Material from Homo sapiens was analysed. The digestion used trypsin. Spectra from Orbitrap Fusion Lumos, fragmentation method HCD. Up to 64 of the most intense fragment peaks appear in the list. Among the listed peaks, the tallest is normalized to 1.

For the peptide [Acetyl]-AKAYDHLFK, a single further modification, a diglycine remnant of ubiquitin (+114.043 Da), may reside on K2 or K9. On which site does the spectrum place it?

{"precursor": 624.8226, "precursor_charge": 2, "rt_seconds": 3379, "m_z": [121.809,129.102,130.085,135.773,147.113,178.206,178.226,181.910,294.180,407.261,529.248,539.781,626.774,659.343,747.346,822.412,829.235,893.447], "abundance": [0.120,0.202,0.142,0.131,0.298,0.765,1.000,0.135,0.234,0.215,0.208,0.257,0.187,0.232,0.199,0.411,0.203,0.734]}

Checked against y1 at 147.113, y6 at 822.412 and y7 at 893.447: K2 fits, no fit for K9. K2 carries the modification: [Acetyl]-AK[GG]AYDHLFK.

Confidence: very high
Labelled peaks:
y1 147.11
y2 294.18
y3 407.26
y5 659.34
y6 822.41
y7 893.45
y1-H2O 129.10
y1-NH3 130.09